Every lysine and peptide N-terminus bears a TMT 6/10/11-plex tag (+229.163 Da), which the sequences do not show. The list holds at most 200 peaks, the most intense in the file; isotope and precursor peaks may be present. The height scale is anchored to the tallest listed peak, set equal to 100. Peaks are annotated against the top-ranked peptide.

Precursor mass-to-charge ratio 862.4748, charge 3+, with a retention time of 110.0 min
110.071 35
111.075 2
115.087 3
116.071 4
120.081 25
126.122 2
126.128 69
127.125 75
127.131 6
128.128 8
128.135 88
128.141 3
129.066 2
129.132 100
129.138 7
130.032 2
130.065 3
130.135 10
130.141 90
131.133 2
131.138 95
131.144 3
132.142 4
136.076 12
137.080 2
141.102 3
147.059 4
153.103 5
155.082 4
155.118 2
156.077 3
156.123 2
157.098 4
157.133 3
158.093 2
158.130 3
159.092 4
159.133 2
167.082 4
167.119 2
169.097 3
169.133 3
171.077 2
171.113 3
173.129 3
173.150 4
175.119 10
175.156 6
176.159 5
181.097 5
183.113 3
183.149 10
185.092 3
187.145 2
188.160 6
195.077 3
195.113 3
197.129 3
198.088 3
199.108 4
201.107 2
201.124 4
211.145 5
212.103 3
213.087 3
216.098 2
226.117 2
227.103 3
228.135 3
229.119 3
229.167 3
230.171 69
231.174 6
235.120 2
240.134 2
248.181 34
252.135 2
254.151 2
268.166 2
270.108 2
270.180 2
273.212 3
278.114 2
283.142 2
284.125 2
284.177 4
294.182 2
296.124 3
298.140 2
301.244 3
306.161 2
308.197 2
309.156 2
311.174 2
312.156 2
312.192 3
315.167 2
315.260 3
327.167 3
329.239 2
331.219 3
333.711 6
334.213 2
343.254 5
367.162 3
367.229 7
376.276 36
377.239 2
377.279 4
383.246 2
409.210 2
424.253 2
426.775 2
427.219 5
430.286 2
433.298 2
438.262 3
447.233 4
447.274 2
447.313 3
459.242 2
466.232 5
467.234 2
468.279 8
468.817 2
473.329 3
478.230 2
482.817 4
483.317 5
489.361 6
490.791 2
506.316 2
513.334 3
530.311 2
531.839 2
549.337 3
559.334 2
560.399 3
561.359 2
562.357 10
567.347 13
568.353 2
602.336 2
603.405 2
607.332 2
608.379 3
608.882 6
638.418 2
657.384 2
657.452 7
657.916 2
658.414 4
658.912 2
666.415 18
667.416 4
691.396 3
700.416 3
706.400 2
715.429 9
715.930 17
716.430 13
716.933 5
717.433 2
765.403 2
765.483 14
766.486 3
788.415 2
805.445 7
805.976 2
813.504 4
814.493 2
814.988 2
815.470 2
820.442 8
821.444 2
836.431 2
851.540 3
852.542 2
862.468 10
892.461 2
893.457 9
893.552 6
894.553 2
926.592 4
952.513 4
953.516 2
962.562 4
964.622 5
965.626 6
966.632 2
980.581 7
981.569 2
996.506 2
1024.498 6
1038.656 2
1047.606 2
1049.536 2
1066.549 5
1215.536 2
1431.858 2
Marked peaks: 129.132 (reporter), 131.138 (reporter), 130.141 (reporter), 128.135 (reporter), 127.125 (reporter), 126.128 (reporter), 230.171 (tag ion), 376.276 (y1), 110.071 (imm. H), 120.081 (imm. F), 666.415 (b4), 765.483 (b5), 567.347 (b3), 130.135 (reporter), 562.357 (y2), 128.128 (reporter), 468.279 (b2), 805.445 (y4), 980.581 (b7), 129.138 (reporter), 367.229 (b1), 333.711 (b4^2+), 127.131 (reporter), 231.174 (tag ion isotope), 893.552 (b6), 1066.549 (y6), 427.219 (internal PLTD), 962.562 (b7-18), 377.279 (y1 isotope), 159.092 (imm. W), 952.513 (y5), 284.177 (b3^2+), 132.142 (reporter isotope), 667.416 (b4 isotope), 131.144 (reporter), 691.396 (y3), 766.486 (b5 isotope), 312.192 (internal PLT), 128.141 (reporter), 549.337 (b3-18), 638.418 (a4), 294.182 (internal PLT-18), 126.122 (reporter), 383.246 (b5^2+), 568.353 (b3 isotope), 447.274 (b6^2+), 894.553 (b6 isotope), 111.075 (imm. H isotope), 490.791 (b7^2+), 953.516 (y5 isotope), 530.311 (b8-18^2+), 1049.536 (y6-17), 131.133 (reporter), 315.167 (internal VQS), 788.415 (y4-17), 334.213 (b4^2+ isotope)
Sequence: HTVVVQSPLTDLNFNEWK (confidence 99%)
Mods: only the fixed ones; Molecular formula: C113[13C]8H187N27[15N]2O33; Precursor mass error: -1.1 ppm; Intensity explained: 64%; Backbone bonds with an ion: 13 of 17; Protein match: Rho GTPase-activating protein 23 (ARHGAP23, Q9P227); Location: 1406-1423; Taxon: Homo sapiens

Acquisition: Organism(s): Homo sapiens. Sample conditions: strain: HUDEP2; material: cells; mixed conditions: wild type and HBB knockout. Proteins were digested with trypsin. MS/MS on LTQ Orbitrap, fragmentation by HCD.